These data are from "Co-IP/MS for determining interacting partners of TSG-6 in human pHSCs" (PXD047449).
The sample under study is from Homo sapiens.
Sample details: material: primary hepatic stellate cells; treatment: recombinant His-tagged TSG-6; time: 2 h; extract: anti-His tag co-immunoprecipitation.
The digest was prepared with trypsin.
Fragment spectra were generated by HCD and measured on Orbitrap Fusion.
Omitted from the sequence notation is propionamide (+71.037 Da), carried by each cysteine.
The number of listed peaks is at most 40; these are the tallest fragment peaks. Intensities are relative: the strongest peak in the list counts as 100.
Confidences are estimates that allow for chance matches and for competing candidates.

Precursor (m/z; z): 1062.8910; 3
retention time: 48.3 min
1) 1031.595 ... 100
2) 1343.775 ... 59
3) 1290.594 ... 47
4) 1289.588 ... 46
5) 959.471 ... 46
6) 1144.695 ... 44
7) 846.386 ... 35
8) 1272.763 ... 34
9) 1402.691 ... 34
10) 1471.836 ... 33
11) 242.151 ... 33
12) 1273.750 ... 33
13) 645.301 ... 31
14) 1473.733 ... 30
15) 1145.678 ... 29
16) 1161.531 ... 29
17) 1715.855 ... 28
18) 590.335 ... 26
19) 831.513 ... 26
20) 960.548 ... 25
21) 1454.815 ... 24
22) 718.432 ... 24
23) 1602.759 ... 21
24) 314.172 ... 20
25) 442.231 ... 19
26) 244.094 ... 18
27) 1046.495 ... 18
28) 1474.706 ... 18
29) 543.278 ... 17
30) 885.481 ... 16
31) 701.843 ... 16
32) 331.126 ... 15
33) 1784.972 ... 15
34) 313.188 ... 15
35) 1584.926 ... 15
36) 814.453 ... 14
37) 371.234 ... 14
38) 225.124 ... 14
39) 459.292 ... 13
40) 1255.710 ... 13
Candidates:
* KLEGDSTDLSDQIAELQAQIAELKMQLAK 99%
Modifications: none
Theoretical neutral mass: 3185.6490 Da
Precursor mass error: +0.7 ppm
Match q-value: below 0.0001
Protein match: Myosin-9 (MYH9, P35579)
Taxon: Homo sapiens
Measured neutral mass: 3185.651 Da
Order not fixed by the main ion series: K1-E3, G4-D5, S6-D8, A18-Q19, Q26-K29
Peak identities:
242.151	int(QI)
244.094	int(DQ)
313.188	int(QIA)
314.172	int(IAE)
331.126	int(SDQ)
371.234	b3
442.231	int(QIAE)
459.292	y4
543.278	b5
590.335	y5
645.301	b12(2+)
701.843	b13(2+)
718.432	y6
831.513	y7
846.386	b8
959.471	b9
960.548	y8
1031.595	y9
1046.495	b10
1144.695	y10
1161.531	b11
1255.710	y11-NH3
1289.588	b12
1290.594	b12 iso1
1343.775	y12
1402.691	b13
1454.815	y13-NH3
1471.836	y13
1473.733	b14
1584.926	y14
1602.759	b15
1715.855	b16
1784.972	y16